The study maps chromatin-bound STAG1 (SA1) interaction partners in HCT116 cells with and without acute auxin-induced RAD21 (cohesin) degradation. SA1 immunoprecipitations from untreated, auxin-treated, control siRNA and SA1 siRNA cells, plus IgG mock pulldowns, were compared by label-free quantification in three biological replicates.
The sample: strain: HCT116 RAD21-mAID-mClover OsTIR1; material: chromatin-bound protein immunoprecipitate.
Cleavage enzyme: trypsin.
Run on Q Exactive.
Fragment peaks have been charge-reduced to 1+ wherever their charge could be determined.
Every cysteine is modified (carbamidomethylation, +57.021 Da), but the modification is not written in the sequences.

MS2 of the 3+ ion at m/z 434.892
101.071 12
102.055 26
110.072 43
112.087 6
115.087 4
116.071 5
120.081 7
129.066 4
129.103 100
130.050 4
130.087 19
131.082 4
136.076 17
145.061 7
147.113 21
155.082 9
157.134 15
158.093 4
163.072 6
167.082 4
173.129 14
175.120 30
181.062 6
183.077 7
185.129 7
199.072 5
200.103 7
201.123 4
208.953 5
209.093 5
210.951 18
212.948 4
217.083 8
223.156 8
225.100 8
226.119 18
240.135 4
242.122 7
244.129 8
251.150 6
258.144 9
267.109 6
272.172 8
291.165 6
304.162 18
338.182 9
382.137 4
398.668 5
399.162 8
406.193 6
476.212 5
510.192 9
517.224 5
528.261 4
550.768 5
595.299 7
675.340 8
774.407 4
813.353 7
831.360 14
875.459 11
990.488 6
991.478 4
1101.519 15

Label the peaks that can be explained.
101.071: Q immonium
102.055: E immonium
112.087: R-NH3 immonium
129.103: y1-H2O
130.087: y1-NH3
147.113: y1
157.134: a2
185.129: b2
258.144: y2-H2O
550.768: y9-H2O 2+
595.299: y10 2+
675.340: y5
774.407: y6
875.459: y7
990.488: y8
1101.519: y9-NH3

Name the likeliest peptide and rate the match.
IAQDTVNREEK
Confidence: very high
Also possible: none in contention